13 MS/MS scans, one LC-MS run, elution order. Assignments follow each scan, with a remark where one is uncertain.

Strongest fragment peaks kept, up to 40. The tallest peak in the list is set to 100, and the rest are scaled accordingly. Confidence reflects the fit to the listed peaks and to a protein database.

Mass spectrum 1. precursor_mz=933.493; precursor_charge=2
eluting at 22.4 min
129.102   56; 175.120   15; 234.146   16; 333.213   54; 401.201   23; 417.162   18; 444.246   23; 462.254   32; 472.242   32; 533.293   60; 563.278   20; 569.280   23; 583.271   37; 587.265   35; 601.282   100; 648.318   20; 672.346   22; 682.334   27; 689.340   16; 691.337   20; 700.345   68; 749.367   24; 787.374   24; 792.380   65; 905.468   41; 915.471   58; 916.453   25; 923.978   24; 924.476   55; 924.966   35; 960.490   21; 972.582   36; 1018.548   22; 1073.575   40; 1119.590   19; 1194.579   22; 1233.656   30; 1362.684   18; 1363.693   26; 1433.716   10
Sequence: KTTTAENTLITQNNSTK selected as M+1 (high, 99%)
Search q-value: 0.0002
Fragment assignments:
129.102   56 y1-H2O; 175.120   15 n/a; 234.146   16 n/a; 333.213   54 n/a; 401.201   23 n/a; 417.162   18 n/a; 444.246   23 n/a; 462.254   32 n/a; 472.242   32 b9-NH3++; 533.293   60 n/a; 563.278   20 y5; 569.280   23 n/a; 583.271   37 n/a; 587.265   35 n/a; 601.282   100 n/a; 648.318   20 n/a; 672.346   22 n/a; 682.334   27 n/a; 689.340   16 n/a; 691.337   20 y6; 700.345   68 b13-NH3++; 749.367   24 n/a; 787.374   24 n/a; 792.380   65 y7; 905.468   41 y8; 915.471   58 n/a; 916.453   25 n/a; 923.978   24 precursor-H2O++; 924.476   55 precursor-NH3++; 924.966   35 n/a; 960.490   21 b9; 972.582   36 n/a; 1018.548   22 y9; 1073.575   40 b10; 1119.590   19 y10; 1194.579   22 n/a; 1233.656   30 y11; 1362.684   18 y12; 1363.693   26 y12 13C; 1433.716   10 y13

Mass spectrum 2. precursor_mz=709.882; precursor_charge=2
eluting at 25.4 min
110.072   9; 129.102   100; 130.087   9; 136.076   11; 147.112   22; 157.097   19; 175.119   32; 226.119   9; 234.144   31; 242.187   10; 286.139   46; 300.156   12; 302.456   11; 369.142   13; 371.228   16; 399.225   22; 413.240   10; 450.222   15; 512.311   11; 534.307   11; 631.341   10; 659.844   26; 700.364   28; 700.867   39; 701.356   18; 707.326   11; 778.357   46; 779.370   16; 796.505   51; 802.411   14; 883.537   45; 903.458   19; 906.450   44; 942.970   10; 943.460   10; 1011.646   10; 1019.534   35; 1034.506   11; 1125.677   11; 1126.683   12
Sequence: VGEILKAQESESK selected as M+1 (high, 99%)
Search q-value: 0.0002
Fragment assignments:
110.072   9 n/a; 129.102   100 a2; 130.087   9 y1-NH3; 136.076   11 n/a; 147.112   22 y1; 157.097   19 b2; 175.119   32 n/a; 226.119   9 n/a; 234.144   31 y2; 242.187   10 internal LK; 286.139   46 b3; 300.156   12 internal GEI; 302.456   11 n/a; 369.142   13 n/a; 371.228   16 a4; 399.225   22 b4; 413.240   10 internal GEIL; 450.222   15 y4; 512.311   11 b5; 534.307   11 n/a; 631.341   10 y11++; 659.844   26 y12++; 700.364   28 n/a; 700.867   39 precursor-NH3++; 701.356   18 n/a; 707.326   11 y6; 778.357   46 y7; 779.370   16 n/a; 796.505   51 n/a; 802.411   14 n/a; 883.537   45 n/a; 903.458   19 n/a; 906.450   44 y8; 942.970   10 n/a; 943.460   10 n/a; 1011.646   10 n/a; 1019.534   35 y9; 1034.506   11 n/a; 1125.677   11 n/a; 1126.683   12 n/a

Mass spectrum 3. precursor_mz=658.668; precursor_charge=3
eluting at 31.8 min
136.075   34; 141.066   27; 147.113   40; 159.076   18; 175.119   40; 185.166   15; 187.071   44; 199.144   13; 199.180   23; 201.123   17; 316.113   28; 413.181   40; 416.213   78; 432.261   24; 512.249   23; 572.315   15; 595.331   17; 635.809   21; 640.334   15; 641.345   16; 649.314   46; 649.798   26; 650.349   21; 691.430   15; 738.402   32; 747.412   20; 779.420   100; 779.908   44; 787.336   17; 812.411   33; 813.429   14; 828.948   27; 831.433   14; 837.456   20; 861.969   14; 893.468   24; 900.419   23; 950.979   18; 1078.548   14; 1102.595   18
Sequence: ADEVSRPM(+15.99)KYPYTLSAK selected as M+2 (medium, 70%)
Fragment assignments:
136.075   34 immonium Y; 141.066   27 n/a; 147.113   40 y1; 159.076   18 a2; 175.119   40 n/a; 185.166   15 n/a; 187.071   44 b2; 199.144   13 n/a; 199.180   23 n/a; 201.123   17 y2-NH3; 316.113   28 b3; 413.181   40 n/a; 416.213   78 n/a; 432.261   24 n/a; 512.249   23 n/a; 572.315   15 n/a; 595.331   17 n/a; 635.809   21 n/a; 640.334   15 n/a; 641.345   16 n/a; 649.314   46 n/a; 649.798   26 n/a; 650.349   21 n/a; 691.430   15 n/a; 738.402   32 n/a; 747.412   20 n/a; 779.420   100 y7; 779.908   44 n/a; 787.336   17 n/a; 812.411   33 n/a; 813.429   14 n/a; 828.948   27 y14++; 831.433   14 n/a; 837.456   20 n/a; 861.969   14 n/a; 893.468   24 y15++; 900.419   23 n/a; 950.979   18 y16++; 1078.548   14 n/a; 1102.595   18 n/a

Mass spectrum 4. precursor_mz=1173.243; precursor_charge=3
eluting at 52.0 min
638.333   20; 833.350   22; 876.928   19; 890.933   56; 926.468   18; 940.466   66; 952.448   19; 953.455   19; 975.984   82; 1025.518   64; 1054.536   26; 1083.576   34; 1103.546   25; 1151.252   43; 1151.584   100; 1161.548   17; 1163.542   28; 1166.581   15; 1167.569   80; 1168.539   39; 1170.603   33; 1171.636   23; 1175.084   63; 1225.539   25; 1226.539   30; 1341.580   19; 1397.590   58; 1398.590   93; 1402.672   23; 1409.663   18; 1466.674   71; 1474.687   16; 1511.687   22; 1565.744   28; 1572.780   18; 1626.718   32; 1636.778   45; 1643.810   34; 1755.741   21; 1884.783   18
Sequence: TERPINSATISPNFDHVAVGGGQPAM(+15.99)DVTTTSTK selected as M+2 (fairly high, 90%)
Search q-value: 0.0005
Fragment assignments:
638.333   20 y6; 833.350   22 n/a; 876.928   19 n/a; 890.933   56 b16++; 926.468   18 n/a; 940.466   66 b17++; 952.448   19 n/a; 953.455   19 n/a; 975.984   82 b18++; 1025.518   64 b19++; 1054.536   26 n/a; 1083.576   34 b10; 1103.546   25 n/a; 1151.252   43 n/a; 1151.584   100 n/a; 1161.548   17 n/a; 1163.542   28 n/a; 1166.581   15 n/a; 1167.569   80 n/a; 1168.539   39 n/a; 1170.603   33 b11; 1171.636   23 n/a; 1175.084   63 b23++; 1225.539   25 n/a; 1226.539   30 n/a; 1341.580   19 n/a; 1397.590   58 n/a; 1398.590   93 n/a; 1402.672   23 y15-CH4SO; 1409.663   18 y14; 1466.674   71 y15; 1474.687   16 n/a; 1511.687   22 n/a; 1565.744   28 y16; 1572.780   18 y17-CH4SO; 1626.718   32 n/a; 1636.778   45 y17; 1643.810   34 b15; 1755.741   21 n/a; 1884.783   18 n/a

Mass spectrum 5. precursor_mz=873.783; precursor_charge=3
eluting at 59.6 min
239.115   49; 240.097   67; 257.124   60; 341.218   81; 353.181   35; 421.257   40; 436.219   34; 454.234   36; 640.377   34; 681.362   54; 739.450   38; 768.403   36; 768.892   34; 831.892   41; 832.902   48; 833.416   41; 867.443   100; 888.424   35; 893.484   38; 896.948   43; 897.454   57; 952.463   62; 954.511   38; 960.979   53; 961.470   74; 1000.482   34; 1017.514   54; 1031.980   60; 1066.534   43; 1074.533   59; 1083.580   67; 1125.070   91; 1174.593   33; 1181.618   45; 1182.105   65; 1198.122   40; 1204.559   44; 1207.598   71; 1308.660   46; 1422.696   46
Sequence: QQITNLQQELNTGEQTQKDFVR selected as M+1 (high, 98%)
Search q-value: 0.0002
Fragment assignments:
239.115   49 b2-H2O; 240.097   67 b2-NH3; 257.124   60 b2; 341.218   81 n/a; 353.181   35 b3-NH3; 421.257   40 y3; 436.219   34 n/a; 454.234   36 b4-NH3; 640.377   34 n/a; 681.362   54 b6-NH3; 739.450   38 n/a; 768.403   36 y13++; 768.892   34 n/a; 831.892   41 n/a; 832.902   48 y14++; 833.416   41 n/a; 867.443   100 precursor-H2O+++; 888.424   35 y15-NH3++; 893.484   38 y7; 896.948   43 y15++; 897.454   57 y15++ 13C; 952.463   62 y16-NH3++; 954.511   38 b8; 960.979   53 y16++; 961.470   74 n/a; 1000.482   34 n/a; 1017.514   54 y17++; 1031.980   60 n/a; 1066.534   43 b9-NH3; 1074.533   59 y18++; 1083.580   67 n/a; 1125.070   91 y19++; 1174.593   33 n/a; 1181.618   45 y20++; 1182.105   65 n/a; 1198.122   40 n/a; 1204.559   44 n/a; 1207.598   71 y10; 1308.660   46 y11; 1422.696   46 y12

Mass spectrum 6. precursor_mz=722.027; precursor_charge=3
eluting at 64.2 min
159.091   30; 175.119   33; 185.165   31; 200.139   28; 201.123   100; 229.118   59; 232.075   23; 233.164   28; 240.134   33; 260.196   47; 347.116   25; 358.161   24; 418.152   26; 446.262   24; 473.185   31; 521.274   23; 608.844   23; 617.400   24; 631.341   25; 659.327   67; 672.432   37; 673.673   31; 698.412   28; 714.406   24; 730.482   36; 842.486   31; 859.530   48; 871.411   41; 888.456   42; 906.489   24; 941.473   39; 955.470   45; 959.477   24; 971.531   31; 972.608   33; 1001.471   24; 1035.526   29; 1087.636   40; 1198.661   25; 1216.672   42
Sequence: unknown

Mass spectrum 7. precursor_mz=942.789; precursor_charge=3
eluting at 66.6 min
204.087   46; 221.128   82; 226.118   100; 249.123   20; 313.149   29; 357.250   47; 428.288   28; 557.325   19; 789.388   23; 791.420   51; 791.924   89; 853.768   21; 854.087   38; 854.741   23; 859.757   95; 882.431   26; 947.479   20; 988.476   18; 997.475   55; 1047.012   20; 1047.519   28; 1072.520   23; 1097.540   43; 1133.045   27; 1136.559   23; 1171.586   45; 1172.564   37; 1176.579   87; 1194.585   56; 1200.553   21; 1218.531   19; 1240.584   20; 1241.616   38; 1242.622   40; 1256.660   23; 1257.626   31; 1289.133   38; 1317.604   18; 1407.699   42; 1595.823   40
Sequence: TFPQSATVTEGEAVNVSC(+57.02)KFDEAPLK selected as M+1 (fairly high, 95%)
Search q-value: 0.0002
Fragment assignments:
204.087   46 n/a; 221.128   82 a2; 226.118   100 internal PQ; 249.123   20 b2; 313.149   29 internal PQS; 357.250   47 y3; 428.288   28 y4; 557.325   19 y5; 789.388   23 y14++; 791.420   51 n/a; 791.924   89 n/a; 853.768   21 n/a; 854.087   38 n/a; 854.741   23 n/a; 859.757   95 y24+++; 882.431   26 y16++; 947.479   20 n/a; 988.476   18 y18-H2O++; 997.475   55 y18++; 1047.012   20 y19++; 1047.519   28 y19++ 13C; 1072.520   23 n/a; 1097.540   43 y20++; 1133.045   27 y21++; 1136.559   23 n/a; 1171.586   45 n/a; 1172.564   37 n/a; 1176.579   87 y22++; 1194.585   56 y10; 1200.553   21 n/a; 1218.531   19 n/a; 1240.584   20 y23++; 1241.616   38 n/a; 1242.622   40 n/a; 1256.660   23 n/a; 1257.626   31 n/a; 1289.133   38 y24++; 1317.604   18 n/a; 1407.699   42 y12; 1595.823   40 n/a

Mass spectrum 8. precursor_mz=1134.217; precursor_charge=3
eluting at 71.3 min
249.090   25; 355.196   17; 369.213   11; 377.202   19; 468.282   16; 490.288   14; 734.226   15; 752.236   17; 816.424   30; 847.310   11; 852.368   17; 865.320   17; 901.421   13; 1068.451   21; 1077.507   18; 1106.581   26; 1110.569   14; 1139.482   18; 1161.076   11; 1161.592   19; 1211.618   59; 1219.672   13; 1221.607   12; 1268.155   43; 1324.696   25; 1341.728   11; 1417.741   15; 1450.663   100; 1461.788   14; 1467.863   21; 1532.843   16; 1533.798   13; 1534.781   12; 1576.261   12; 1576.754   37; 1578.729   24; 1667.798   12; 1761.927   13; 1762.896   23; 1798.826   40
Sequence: TM(+15.99)SDDGEIITTTQEVTEATNEKGETIVITEK selected as M+1 (fairly high, 90%)
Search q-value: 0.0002
Fragment assignments:
249.090   25 b2; 355.196   17 n/a; 369.213   11 n/a; 377.202   19 y3; 468.282   16 n/a; 490.288   14 y4; 734.226   15 b7-H2O; 752.236   17 b7; 816.424   30 n/a; 847.310   11 b8-H2O; 852.368   17 n/a; 865.320   17 b8; 901.421   13 n/a; 1068.451   21 n/a; 1077.507   18 n/a; 1106.581   26 n/a; 1110.569   14 y20++; 1139.482   18 n/a; 1161.076   11 y21++; 1161.592   19 n/a; 1211.618   59 y22++; 1219.672   13 n/a; 1221.607   12 n/a; 1268.155   43 y23++; 1324.696   25 y24++; 1341.728   11 n/a; 1417.741   15 y26++; 1450.663   100 n/a; 1461.788   14 y13; 1467.863   21 n/a; 1532.843   16 y14; 1533.798   13 n/a; 1534.781   12 n/a; 1576.261   12 y29++; 1576.754   37 y29++ 13C; 1578.729   24 n/a; 1667.798   12 n/a; 1761.927   13 n/a; 1762.896   23 y16; 1798.826   40 n/a

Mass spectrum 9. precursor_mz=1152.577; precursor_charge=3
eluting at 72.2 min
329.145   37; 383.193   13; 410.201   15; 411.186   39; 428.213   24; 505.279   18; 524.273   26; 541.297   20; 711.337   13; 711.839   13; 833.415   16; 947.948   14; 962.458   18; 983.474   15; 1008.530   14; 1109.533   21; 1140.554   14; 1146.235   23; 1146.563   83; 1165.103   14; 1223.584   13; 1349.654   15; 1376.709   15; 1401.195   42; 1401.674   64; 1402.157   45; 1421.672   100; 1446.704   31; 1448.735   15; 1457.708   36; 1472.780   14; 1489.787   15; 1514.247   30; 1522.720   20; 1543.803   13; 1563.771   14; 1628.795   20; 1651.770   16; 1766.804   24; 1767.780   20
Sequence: QAEVLLSQQEHILAKDETPTNFEQAENMIK selected as M+1 (high, 99%)
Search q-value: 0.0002
Fragment assignments:
329.145   37 b3; 383.193   13 n/a; 410.201   15 b4-H2O; 411.186   39 b4-NH3; 428.213   24 b4; 505.279   18 y4; 524.273   26 b5-NH3; 541.297   20 b5; 711.337   13 y12++; 711.839   13 y12++ 13C; 833.415   16 y7; 947.948   14 y16++; 962.458   18 y8; 983.474   15 y17++; 1008.530   14 b18-H2O++; 1109.533   21 y9; 1140.554   14 n/a; 1146.235   23 precursor-H2O+++; 1146.563   83 precursor-NH3+++; 1165.103   14 b21-NH3++; 1223.584   13 y10; 1349.654   15 n/a; 1376.709   15 b12; 1401.195   42 y24++; 1401.674   64 n/a; 1402.157   45 n/a; 1421.672   100 y12; 1446.704   31 n/a; 1448.735   15 y25-H2O++; 1457.708   36 y25++; 1472.780   14 b13-NH3; 1489.787   15 b13; 1514.247   30 y26++; 1522.720   20 y13; 1543.803   13 b14-NH3; 1563.771   14 y27++; 1628.795   20 n/a; 1651.770   16 y14; 1766.804   24 y15; 1767.780   20 n/a

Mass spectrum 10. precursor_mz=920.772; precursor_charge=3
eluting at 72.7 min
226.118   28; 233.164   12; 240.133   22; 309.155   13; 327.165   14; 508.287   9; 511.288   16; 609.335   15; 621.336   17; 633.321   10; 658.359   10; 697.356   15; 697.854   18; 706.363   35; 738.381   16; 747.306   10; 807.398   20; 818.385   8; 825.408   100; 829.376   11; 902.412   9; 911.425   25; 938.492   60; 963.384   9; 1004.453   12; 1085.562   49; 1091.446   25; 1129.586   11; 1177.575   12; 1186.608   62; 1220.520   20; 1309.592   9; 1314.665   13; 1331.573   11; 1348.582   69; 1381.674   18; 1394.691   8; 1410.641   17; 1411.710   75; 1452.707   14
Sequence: KEPGVFC(+57.02)GESEQPQTFISETSFVR selected as M+1 (high, 99%)
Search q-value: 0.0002
Fragment assignments:
226.118   28 internal QP; 233.164   12 n/a; 240.133   22 b2-H2O; 309.155   13 internal PQT-H2O; 327.165   14 internal PQT; 508.287   9 y4; 511.288   16 b5; 609.335   15 y5; 621.336   17 n/a; 633.321   10 n/a; 658.359   10 b6; 697.356   15 y12-H2O++; 697.854   18 y12-NH3++; 706.363   35 y12++; 738.381   16 y6; 747.306   10 n/a; 807.398   20 y7-H2O; 818.385   8 b7; 825.408   100 y7; 829.376   11 n/a; 902.412   9 n/a; 911.425   25 n/a; 938.492   60 y8; 963.384   9 n/a; 1004.453   12 b9; 1085.562   49 y9; 1091.446   25 n/a; 1129.586   11 n/a; 1177.575   12 n/a; 1186.608   62 y10; 1220.520   20 b11; 1309.592   9 n/a; 1314.665   13 y11; 1331.573   11 n/a; 1348.582   69 b12; 1381.674   18 n/a; 1394.691   8 y12-NH3; 1410.641   17 n/a; 1411.710   75 y12; 1452.707   14 n/a

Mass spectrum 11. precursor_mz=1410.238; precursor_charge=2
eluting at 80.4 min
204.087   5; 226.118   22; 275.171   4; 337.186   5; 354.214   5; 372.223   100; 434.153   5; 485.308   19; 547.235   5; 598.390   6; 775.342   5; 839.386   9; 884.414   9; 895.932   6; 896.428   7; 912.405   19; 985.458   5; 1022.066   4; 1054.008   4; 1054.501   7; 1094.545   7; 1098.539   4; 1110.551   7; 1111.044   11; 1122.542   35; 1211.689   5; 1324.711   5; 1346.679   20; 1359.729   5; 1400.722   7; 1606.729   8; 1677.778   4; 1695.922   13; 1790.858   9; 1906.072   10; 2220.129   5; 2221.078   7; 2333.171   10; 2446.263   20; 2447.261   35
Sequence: C(+57.02)IC(+57.02)LLDHPIPNTGDALSTQIIIPQK selected as M+2 (high, 99%)
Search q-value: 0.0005
Fragment assignments:
204.087   5 n/a; 226.118   22 internal PQ; 275.171   4 y2; 337.186   5 n/a; 354.214   5 y3-H2O; 372.223   100 y3; 434.153   5 b3; 485.308   19 y4; 547.235   5 b4; 598.390   6 y5; 775.342   5 b6; 839.386   9 b15++; 884.414   9 a7; 895.932   6 b16++; 896.428   7 b16++ 13C; 912.405   19 b7; 985.458   5 n/a; 1022.066   4 y19++; 1054.008   4 b19++; 1054.501   7 b19++ 13C; 1094.545   7 a9; 1098.539   4 n/a; 1110.551   7 b20++; 1111.044   11 b20++ 13C; 1122.542   35 b9; 1211.689   5 n/a; 1324.711   5 n/a; 1346.679   20 n/a; 1359.729   5 n/a; 1400.722   7 precursor-NH3++; 1606.729   8 b14; 1677.778   4 b15; 1695.922   13 y16; 1790.858   9 b16; 1906.072   10 y18; 2220.129   5 n/a; 2221.078   7 n/a; 2333.171   10 b21; 2446.263   20 b22; 2447.261   35 b22 13C

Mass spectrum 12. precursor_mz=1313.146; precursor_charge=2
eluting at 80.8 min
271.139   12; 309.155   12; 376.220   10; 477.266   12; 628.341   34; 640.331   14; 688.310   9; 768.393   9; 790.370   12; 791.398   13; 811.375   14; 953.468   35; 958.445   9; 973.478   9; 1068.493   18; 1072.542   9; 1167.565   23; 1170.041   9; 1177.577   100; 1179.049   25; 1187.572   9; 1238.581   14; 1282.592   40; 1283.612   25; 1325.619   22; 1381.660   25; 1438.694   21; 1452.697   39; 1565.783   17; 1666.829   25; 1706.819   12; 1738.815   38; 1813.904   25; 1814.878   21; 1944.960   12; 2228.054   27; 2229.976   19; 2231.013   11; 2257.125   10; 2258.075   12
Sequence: VGNPPNTMFTLAVDVDGQQYTGTAK selected as M+1 (high, 99%)
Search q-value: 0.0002
Fragment assignments:
271.139   12 b3; 309.155   12 internal NPP; 376.220   10 y4; 477.266   12 y5; 628.341   34 n/a; 640.331   14 y6; 688.310   9 internal PPNTMF; 768.393   9 y7; 790.370   12 n/a; 791.398   13 n/a; 811.375   14 b8; 953.468   35 y9; 958.445   9 b9; 973.478   9 n/a; 1068.493   18 y10; 1072.542   9 n/a; 1167.565   23 y11; 1170.041   9 n/a; 1177.577   100 y22++; 1179.049   25 n/a; 1187.572   9 n/a; 1238.581   14 n/a; 1282.592   40 y12; 1283.612   25 n/a; 1325.619   22 n/a; 1381.660   25 y13; 1438.694   21 n/a; 1452.697   39 y14; 1565.783   17 y15; 1666.829   25 y16; 1706.819   12 n/a; 1738.815   38 n/a; 1813.904   25 y17; 1814.878   21 n/a; 1944.960   12 y18; 2228.054   27 n/a; 2229.976   19 n/a; 2231.013   11 n/a; 2257.125   10 n/a; 2258.075   12 n/a

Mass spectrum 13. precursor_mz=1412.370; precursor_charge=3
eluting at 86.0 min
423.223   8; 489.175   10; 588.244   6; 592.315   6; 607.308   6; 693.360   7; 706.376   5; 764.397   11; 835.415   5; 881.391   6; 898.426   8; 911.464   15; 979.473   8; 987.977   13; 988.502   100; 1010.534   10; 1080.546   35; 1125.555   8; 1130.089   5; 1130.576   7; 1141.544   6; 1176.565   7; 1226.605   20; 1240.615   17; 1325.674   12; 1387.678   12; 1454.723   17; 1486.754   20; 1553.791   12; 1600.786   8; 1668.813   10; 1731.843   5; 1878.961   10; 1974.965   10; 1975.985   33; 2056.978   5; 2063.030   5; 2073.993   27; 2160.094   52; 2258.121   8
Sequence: IGNAQGEEVKDVFVNMQDVPSPPLDVEVTDVFATSC(+57.02)VVK selected as M+2 (high, 99%)
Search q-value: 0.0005
Fragment assignments:
423.223   8 internal PPLD; 489.175   10 internal NMQD; 588.244   6 n/a; 592.315   6 y5; 607.308   6 internal PSPPLD; 693.360   7 y6; 706.376   5 n/a; 764.397   11 y7; 835.415   5 n/a; 881.391   6 b9-NH3; 898.426   8 b9; 911.464   15 y8; 979.473   8 n/a; 987.977   13 b18++; 988.502   100 y18++; 1010.534   10 y9; 1080.546   35 y20++; 1125.555   8 y10; 1130.089   5 y21++; 1130.576   7 n/a; 1141.544   6 b11; 1176.565   7 n/a; 1226.605   20 y11; 1240.615   17 b12; 1325.674   12 y12; 1387.678   12 b13; 1454.723   17 y13; 1486.754   20 b14; 1553.791   12 y14; 1600.786   8 b15; 1668.813   10 y15; 1731.843   5 b16; 1878.961   10 y17; 1974.965   10 y36++; 1975.985   33 y18; 2056.978   5 b19-NH3; 2063.030   5 y19; 2073.993   27 b19; 2160.094   52 y20; 2258.121   8 n/a

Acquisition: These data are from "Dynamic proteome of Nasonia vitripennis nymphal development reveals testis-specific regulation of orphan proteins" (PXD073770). Sampled organism(s): Nasonia vitripennis. Proteomic profiling of heads, legs and testes of Nasonia vitripennis males across four successive pupal stages (white, red-eyed white, bicolor, black nymph), with a focus on testis differentiation. Each tissue and stage was sampled as three independent pools of 64 wasps. The peptides come from proteins digested with trypsin. The mass spectrometer was Q Exactive HF.